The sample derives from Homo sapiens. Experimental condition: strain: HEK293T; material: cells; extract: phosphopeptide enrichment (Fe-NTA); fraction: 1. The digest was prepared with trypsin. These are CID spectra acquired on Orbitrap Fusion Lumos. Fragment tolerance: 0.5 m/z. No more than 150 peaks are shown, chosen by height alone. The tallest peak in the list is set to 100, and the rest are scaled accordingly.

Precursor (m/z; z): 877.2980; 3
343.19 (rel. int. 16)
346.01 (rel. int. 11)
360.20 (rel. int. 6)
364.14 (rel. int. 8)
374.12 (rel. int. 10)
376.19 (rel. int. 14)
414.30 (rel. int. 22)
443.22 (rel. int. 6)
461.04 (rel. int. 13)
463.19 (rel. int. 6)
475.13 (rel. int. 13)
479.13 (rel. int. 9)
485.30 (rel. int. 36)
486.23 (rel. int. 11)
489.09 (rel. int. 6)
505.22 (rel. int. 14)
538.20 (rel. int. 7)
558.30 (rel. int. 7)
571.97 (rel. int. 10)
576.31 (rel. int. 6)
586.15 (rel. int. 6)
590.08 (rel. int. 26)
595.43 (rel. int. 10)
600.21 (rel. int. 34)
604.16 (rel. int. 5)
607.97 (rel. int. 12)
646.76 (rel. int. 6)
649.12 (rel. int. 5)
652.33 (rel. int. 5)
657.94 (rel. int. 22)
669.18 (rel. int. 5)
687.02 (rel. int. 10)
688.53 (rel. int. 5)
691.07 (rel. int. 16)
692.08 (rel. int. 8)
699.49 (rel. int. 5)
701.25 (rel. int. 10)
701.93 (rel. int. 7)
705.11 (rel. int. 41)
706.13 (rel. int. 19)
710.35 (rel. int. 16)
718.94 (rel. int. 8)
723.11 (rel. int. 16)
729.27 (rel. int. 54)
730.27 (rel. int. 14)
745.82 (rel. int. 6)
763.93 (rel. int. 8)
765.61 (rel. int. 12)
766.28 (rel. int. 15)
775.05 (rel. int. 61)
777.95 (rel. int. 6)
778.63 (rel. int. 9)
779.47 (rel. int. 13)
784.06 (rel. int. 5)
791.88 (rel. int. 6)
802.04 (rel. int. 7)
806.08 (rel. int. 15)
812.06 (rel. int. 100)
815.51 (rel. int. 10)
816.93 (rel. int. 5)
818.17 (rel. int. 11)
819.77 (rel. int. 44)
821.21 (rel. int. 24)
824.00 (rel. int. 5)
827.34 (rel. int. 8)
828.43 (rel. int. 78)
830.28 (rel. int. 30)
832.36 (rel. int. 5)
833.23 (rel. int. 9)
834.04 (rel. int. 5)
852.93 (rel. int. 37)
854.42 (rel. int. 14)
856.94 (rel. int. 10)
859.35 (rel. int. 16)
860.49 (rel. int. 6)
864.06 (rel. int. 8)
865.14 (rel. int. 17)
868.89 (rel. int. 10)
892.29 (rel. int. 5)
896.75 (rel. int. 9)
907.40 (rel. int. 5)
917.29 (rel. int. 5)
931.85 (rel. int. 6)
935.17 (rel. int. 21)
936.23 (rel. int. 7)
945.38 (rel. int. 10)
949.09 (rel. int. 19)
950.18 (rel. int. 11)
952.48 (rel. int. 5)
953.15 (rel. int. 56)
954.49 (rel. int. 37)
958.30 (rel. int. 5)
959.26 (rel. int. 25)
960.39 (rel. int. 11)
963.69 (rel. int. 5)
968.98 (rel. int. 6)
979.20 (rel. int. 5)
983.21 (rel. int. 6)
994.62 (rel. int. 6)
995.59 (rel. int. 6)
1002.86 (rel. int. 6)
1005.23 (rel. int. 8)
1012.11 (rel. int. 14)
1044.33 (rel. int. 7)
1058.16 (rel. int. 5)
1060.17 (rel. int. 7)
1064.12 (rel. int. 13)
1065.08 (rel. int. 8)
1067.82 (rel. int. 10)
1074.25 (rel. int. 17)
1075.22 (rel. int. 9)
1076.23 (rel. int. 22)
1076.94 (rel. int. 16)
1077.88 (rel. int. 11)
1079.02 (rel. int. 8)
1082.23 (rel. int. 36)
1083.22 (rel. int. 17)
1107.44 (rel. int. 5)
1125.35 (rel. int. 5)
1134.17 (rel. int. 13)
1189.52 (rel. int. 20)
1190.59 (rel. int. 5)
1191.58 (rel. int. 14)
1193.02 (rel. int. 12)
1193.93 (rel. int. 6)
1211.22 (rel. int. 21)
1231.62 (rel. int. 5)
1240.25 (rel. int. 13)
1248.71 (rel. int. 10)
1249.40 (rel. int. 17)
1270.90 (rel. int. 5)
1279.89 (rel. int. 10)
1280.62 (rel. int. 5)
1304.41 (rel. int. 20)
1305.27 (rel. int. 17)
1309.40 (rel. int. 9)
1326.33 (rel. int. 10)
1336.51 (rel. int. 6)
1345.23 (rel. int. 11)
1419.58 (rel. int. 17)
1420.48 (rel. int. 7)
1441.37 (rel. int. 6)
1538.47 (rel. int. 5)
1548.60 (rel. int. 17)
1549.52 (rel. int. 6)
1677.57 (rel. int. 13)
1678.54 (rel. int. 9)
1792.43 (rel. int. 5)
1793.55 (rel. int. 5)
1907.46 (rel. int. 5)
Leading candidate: (tmt)-LAADEDDDDDDEEDDDEDDDD
Probability: 99%
Mods: a TMT 6/10/11-plex tag on the N-terminus
Cleavages seen: 18 of 20
Protein: Nucleophosmin (NPM1, P06748)
Residues: 158-178
Species: Homo sapiens
Peptide ends: one end was not made by the enzyme
Residues whose order the peaks leave open: none
Ion assignments:
m/z 775.05: b12^2
m/z 953.15: y8
m/z 729.27: b5
m/z 705.11: y6-H2O
m/z 954.49: b15^2
m/z 485.30: b3
m/z 1082.23: y9
m/z 600.21: b4
m/z 830.28: b13-H2O^2
m/z 590.08: y5-H2O
m/z 959.26: b7
m/z 1076.23: b17^2
m/z 414.30: b2
m/z 935.17: y8-H2O
m/z 1211.22: y10
m/z 1304.41: b10
m/z 1189.52: b9
m/z 706.13: y6-H2O iso1
m/z 1419.58: b11
m/z 1305.27: b10 iso1
m/z 1548.60: b12
m/z 1074.25: b8
m/z 1083.22: y9 iso1
m/z 343.19: b1
m/z 710.35: b11^2
m/z 723.11: y6
m/z 1012.11: b16^2
m/z 1191.58: b19^2
m/z 730.27: b5 iso1
m/z 1677.57: b13
m/z 461.04: y4-H2O
m/z 607.97: y5
m/z 486.23: b3 iso1
m/z 346.01: y3-H2O
m/z 960.39: b7 iso1
m/z 945.38: b15-H2O^2
m/z 1326.33: y11
m/z 701.25: b11-H2O^2 or a5
m/z 479.13: y4
m/z 1075.22: b8 iso1
m/z 896.75: b14^2
m/z 1678.54: b13 iso1
m/z 364.14: y3
m/z 1420.48: b11 iso1
m/z 936.23: y8-H2O iso1
m/z 1002.86: b16-H2O^2
m/z 1549.52: b12 iso1
m/z 1441.37: y12
m/z 1190.59: b9 iso1
m/z 1793.55: b14 iso1
m/z 1907.46: b15
m/z 1792.43: b14